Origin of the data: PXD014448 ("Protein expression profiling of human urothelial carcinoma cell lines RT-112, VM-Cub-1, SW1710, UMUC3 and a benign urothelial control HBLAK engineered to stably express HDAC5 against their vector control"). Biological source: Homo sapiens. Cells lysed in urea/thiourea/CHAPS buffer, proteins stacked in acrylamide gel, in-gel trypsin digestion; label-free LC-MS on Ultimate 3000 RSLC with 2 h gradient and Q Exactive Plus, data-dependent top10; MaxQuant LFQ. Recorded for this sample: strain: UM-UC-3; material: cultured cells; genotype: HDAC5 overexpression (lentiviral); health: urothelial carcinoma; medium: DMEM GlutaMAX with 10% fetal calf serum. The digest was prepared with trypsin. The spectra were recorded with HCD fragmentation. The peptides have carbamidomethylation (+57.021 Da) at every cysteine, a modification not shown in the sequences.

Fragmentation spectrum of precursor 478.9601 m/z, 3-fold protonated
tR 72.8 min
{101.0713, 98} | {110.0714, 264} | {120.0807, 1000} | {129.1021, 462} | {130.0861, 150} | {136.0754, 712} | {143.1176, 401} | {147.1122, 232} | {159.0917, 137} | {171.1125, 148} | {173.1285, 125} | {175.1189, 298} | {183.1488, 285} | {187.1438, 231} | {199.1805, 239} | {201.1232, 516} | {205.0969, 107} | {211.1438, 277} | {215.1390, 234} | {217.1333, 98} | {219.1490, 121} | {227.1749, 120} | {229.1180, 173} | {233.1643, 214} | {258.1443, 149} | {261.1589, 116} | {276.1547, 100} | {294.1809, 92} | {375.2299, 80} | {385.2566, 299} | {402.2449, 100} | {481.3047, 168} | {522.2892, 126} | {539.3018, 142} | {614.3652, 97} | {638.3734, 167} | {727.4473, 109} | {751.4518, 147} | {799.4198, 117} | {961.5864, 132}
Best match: AVFGVPLIVHVQR
How sure: 99%
Other candidates: none in contention
Mods: none
Molecular formula: C68H111N19O15
Explained intensity: 35%
Stretches of unproven order: A1-V2, F3-V5, P6-L7, V11-Q12
What each peak is: 101.0713 -> imm. Q, 110.0714 -> imm. H, 120.0807 -> imm. F, 143.1176 -> a2, 171.1125 -> b2, 175.1189 -> y1, 402.2449 -> y3, 481.3047 -> y8++, 539.3018 -> y4, 638.3734 -> y5, 751.4518 -> y6, 961.5864 -> y8